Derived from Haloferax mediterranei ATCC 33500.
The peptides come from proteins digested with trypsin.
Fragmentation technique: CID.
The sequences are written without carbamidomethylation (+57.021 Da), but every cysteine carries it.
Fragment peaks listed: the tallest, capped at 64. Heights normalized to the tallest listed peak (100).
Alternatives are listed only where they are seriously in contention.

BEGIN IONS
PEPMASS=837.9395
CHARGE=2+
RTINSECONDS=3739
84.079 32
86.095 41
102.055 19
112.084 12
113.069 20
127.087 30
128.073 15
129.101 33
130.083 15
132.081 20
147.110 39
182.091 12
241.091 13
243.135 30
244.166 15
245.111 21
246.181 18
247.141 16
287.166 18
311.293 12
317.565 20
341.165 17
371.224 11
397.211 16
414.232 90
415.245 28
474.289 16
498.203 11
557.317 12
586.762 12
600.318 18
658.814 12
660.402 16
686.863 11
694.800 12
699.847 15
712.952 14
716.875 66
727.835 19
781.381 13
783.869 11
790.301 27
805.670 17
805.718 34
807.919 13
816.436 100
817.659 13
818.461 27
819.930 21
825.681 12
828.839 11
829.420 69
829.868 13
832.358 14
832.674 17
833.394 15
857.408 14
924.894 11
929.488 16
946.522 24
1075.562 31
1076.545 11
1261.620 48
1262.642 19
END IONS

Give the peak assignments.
[(147.110, "y1"), (246.181, "y2"), (474.289, "y4"), (660.402, "y6"), (818.461, "y8"), (946.522, "y9"), (1075.562, "y10"), (1261.620, "y11"), (716.875, "y12++"), (781.381, "y13++"), (243.135, "b2"), (414.232, "b3"), (600.318, "b4"), (857.408, "b6"), (658.814, "b11++"), (129.101, "y1-H2O"), (929.488, "y9-NH3"), (397.211, "b3-NH3"), (829.420, "precursor-NH3++"), (84.079, "imm K-NH3"), (86.095, "imm L/I"), (102.055, "imm E")]

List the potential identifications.
1. LEK(+43.01)WEQGTSVDIVK (prob. 0.90)